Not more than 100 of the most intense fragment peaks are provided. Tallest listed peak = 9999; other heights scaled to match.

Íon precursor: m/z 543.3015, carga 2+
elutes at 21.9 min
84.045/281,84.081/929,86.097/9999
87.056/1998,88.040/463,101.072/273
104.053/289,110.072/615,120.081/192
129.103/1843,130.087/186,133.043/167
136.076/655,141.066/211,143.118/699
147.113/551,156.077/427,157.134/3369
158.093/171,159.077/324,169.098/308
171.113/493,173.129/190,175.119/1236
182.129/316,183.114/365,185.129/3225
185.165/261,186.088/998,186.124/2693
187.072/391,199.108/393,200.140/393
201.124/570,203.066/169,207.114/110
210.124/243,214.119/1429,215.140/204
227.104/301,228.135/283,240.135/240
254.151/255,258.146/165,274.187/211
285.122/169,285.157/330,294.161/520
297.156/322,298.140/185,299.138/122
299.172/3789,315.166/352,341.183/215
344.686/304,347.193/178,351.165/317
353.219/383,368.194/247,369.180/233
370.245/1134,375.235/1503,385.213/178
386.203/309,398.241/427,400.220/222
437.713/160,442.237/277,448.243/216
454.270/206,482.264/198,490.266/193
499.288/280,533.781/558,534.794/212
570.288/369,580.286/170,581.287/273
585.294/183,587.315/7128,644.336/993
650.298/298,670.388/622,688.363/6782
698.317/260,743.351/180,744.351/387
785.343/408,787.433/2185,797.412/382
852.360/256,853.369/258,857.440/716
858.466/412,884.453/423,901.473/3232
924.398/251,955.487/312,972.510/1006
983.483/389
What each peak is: [(175.119, "y(1) +R"), (274.187, "y(2) +V"), (375.235, "y(3) +T"), (490.266, "y(4) +D"), (587.315, "y(5) +P"), (294.161, "y(5) 2+"), (688.363, "y(6) +T"), (344.686, "y(6) 2+"), (787.433, "y(7) +V"), (901.473, "y(8) +N"), (972.510, "y(9) +A"), (185.129, "b(2) +LA"), (299.172, "b(3) +N"), (398.241, "b(4) +V"), (499.288, "b(5) +T"), (158.093, "y(1)-NH3"), (570.288, "y(5)-NH3"), (285.157, "y(5)-H2O 2+"), (385.213, "y(7)-H2O 2+"), (884.453, "y(8)-NH3"), (442.237, "y(8)-H2O 2+"), (955.487, "y(9)-NH3"), (482.264, "b(5)-NH3"), (157.134, "a(2)"), (370.245, "a(4)"), (171.113, "int(TP-CO)"), (173.129, "int(VT-CO)"), (183.114, "int(VT-H2O)"), (186.088, "int(AN)"), (186.124, "int(NV-CO)"), (199.108, "int(TP)"), (201.124, "int(VT)"), (214.119, "int(NV)"), (297.156, "int(NVT-H2O)"), (315.166, "int(NVT)"), (386.203, "int(ANVT)"), (86.097, "immonium L/I"), (87.056, "immonium N"), (88.040, "immonium D")]
Rank 1: LANVTPDTVR 99%
Modified residues: none | Molecular formula: C46H80N14O16 | Calculated monoisotopic mass: 1084.5877 Da | Intensity explained: 74% | Source protein: Zn(2+)-responsive transcriptional regulator (zntR, A0A6L9JU62) | Organism: Photorhabdus laumondii | Precursor neutral mass: 1084.588 Da
Another precursor seems to contribute: VGAC[+57.0215]TIVASDSDTAEK [z=3] - y(1) 147.113, b(3) 228.135, y(3) 347.193, y(4) 448.243, y(6) 650.298, y(8) 852.360

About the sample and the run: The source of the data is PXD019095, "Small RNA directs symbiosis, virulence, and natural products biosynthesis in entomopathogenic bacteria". In terms of species, the sample is from Photorhabdus laumondii. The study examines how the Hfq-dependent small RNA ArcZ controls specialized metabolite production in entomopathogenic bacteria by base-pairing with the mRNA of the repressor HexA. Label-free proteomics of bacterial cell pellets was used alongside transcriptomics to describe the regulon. Proteins were subjected to digestion with trypsin. MS/MS acquired on Q Exactive.